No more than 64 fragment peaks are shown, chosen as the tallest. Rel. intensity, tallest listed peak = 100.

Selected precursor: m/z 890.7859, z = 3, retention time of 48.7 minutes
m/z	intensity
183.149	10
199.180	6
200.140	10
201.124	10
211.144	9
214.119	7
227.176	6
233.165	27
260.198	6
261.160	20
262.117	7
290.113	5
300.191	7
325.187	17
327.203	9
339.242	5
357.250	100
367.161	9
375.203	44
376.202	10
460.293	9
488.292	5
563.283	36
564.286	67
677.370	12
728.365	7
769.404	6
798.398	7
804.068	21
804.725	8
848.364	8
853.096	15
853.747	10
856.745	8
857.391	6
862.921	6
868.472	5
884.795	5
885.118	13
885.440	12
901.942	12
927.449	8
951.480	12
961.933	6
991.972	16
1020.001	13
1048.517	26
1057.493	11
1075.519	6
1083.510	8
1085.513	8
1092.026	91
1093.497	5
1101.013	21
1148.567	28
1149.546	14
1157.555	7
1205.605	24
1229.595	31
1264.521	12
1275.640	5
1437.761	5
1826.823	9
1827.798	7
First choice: LFNISGHVNRPC[Carbamidomethyl]TVEEEMSIPLK
Est. probability: 99%
Formula: C116H188N32O36S2 | Precursor mass error: +2.0 ppm | Cleavages seen: 16 of 22 | Protein: NADH dehydrogenase [ubiquinone] flavoprotein 1, mitochondrial (PSYICH_LOCUS5949, A0A9P0GCY7) | Taxon: Psylliodes chrysocephalus | Measured neutral mass: 2669.336 Da
Fragment ions: 357.250 [y_3+], 1092.026 [y_19++], 375.203 [b_3+], 1148.567 [y_20++], 233.165 [a_2+], 1048.517 [y_18++], 1205.605 [y_21++], 804.068 [y_21+++], 1101.013 [b_19++], 261.160 [b_2+], 991.972 [b_17++], 1020.001 [y_17++], 885.118 [p-NH3+++], 901.942 [y_15++], 951.480 [y_16++], 1057.493 [b_18++], 376.202 [b_7-H2O++], 201.124 [IS internal], 183.149 [IP-CO internal], 211.144 [IP internal], 460.293 [a_4+], 927.449 [b_16++], 1083.510 [y_19-NH3++], 262.117 [FN internal], 1157.555 [b_20++], 798.398 [b_14++], 214.119 [VN internal], 769.404 [b_7+], 1075.519 [y_9+], 862.921 [b_15++], 260.198 [y_2+], 884.795 [p-H2O+++], 339.242 [y_3-H2O+], 868.472 [b_8+], 1275.640 [y_11+], 488.292 [b_4+]

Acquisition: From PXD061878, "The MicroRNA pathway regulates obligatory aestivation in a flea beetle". The sample was taken from Psylliodes chrysocephalus. The sample: material: whole body, adult females (pool of 4). Proteolytic enzyme: trypsin. Spectra from Q Exactive, fragmentation method HCD.